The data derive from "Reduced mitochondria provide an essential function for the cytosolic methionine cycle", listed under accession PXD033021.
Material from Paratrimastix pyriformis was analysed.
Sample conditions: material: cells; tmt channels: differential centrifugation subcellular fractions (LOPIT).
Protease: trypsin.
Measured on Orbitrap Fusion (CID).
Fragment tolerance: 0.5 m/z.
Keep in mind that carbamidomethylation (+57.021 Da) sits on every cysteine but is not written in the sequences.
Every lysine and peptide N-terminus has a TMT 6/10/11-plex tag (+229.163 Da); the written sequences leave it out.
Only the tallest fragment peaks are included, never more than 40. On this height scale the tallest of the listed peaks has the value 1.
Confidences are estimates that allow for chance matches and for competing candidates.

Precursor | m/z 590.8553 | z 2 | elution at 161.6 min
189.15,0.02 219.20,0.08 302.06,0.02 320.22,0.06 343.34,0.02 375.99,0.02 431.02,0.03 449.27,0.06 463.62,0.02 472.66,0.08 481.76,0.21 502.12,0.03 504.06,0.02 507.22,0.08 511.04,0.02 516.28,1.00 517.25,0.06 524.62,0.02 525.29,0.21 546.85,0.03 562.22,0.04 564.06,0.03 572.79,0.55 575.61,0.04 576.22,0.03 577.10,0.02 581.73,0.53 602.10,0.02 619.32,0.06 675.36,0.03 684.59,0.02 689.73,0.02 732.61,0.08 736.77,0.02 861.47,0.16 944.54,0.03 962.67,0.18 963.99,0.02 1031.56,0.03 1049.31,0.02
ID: LYLLETSL (prob. 99%)
Error: +0.6 ppm
Matched intensity: 34%
Bond coverage: 6 of 7
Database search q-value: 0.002
Protein match: Pollen coat oleosin-glycine rich protein (PAPYR_2885, A0ABQ8USG3)
Protein positions: 394-401
Organism: Paratrimastix pyriformis
Residues the ladder does not order: S7-L8
Peak assignments: 219.20 [y(2)], 320.22 [y(3)], 343.34 [b(1)], 449.27 [y(4)], 562.22 [y(5)], 581.73 [parent-H2O++], 619.32 [b(3)], 675.36 [y(6)], 732.61 [b(4)], 861.47 [b(5)], 944.54 [b(6)-H2O], 962.67 [b(6)], 1031.56 [b(7)-H2O]